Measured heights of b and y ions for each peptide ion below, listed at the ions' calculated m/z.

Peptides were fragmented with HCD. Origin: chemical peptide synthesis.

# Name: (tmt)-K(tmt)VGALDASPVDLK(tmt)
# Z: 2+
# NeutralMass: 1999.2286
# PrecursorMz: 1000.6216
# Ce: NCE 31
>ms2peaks
376.28 | 39 <y_1>
489.36 | 100 <y_2>
587.43 | 31 <b_1>
604.39 | 18 <y_3>
686.50 | 17 <b_2>
743.52 | 5 <b_3>
756.45 | 25 <b_11²⁺>
800.51 | 23 <y_5>
812.99 | 9 <b_12²⁺>
814.56 | 8 <b_4>
887.54 | 10 <y_6>
927.64 | 8 <b_5>
958.58 | 59 <y_7>
1042.67 | 76 <b_6>
1073.60 | 8 <y_8>
1113.70 | 12 <b_7>
1186.69 | 6 <y_9>
1200.74 | 21 <b_8>
1314.75 | 19 <y_11>
1396.86 | 7 <b_10>
1413.82 | 15 <y_12>
1511.88 | 50 <b_11>
1624.97 | 9 <b_12>

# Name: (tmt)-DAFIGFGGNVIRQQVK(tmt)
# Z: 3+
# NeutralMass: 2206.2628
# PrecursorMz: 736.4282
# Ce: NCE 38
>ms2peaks
345.20 | 100 <b_1>
376.28 | 71 <y_1>
416.23 | 73 <b_2>
475.34 | 34 <y_2>
563.30 | 93 <b_3>
603.40 | 20 <y_3>
664.40 | 19 <y_10²⁺>
676.39 | 48 <b_4>
731.46 | 17 <y_4>
733.41 | 44 <b_5>
737.94 | 18 <y_11²⁺>
738.91 | 12 <b_12²⁺>
766.45 | 42 <y_12²⁺>
822.99 | 21 <y_13²⁺>
866.97 | 15 <b_14²⁺>
880.48 | 20 <b_6>
896.53 | 31 <y_14²⁺>
932.04 | 49 <y_15²⁺>
994.52 | 13 <b_8>
1108.56 | 28 <b_9>
1531.89 | 15 <y_12>

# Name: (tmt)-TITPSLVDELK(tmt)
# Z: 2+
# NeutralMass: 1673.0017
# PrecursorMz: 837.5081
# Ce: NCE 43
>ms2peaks
331.22 | 100 <b_1>
376.28 | 44 <y_1>
444.30 | 42 <b_2>
489.36 | 20 <y_2>
545.35 | 29 <b_3>
618.40 | 19 <y_3>
729.43 | 8 <b_5>
733.43 | 10 <y_4>
832.50 | 5 <y_5>
842.52 | 4 <b_6>
941.59 | 1 <b_7>
945.58 | 2 <y_6>
1032.61 | 2 <y_7>
1056.61 | 4 <b_8>
1129.67 | 8 <y_8>
1185.66 | 2 <b_9>
1230.71 | 1 <y_9>